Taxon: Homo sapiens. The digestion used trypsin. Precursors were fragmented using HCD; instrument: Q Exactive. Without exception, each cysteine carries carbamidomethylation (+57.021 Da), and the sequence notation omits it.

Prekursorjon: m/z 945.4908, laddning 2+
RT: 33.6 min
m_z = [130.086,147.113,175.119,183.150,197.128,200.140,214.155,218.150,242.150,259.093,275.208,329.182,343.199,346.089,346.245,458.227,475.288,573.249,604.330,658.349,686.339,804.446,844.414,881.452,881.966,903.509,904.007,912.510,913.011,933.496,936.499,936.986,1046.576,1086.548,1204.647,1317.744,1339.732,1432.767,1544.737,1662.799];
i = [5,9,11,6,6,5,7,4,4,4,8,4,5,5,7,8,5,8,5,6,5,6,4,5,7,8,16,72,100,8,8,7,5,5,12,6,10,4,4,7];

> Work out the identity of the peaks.
130.086,y1-17
147.113,y1
275.208,y2
329.182,internal EAK
343.199,b3
346.089,internal DDD
346.245,y3
458.227,b4
475.288,y4
573.249,b5
604.330,y5
686.339,b6
804.446,y7
844.414,b8
881.452,y16^2+
933.496,y8
936.499,precursor-18^2+
936.986,precursor-17^2+
1046.576,y9
1086.548,b10
1204.647,y11
1317.744,y12
1432.767,y13
1544.737,b14
1662.799,y15

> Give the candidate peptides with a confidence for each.
1. KVDDDLGTIESLEEAKK (almost certain, 99%)

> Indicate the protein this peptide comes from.
Myosin-10 (MYH10, P35580), residues 1379 to 1395.

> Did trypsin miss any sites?
Cleavage was missed after K1 and K16, for a total of 2.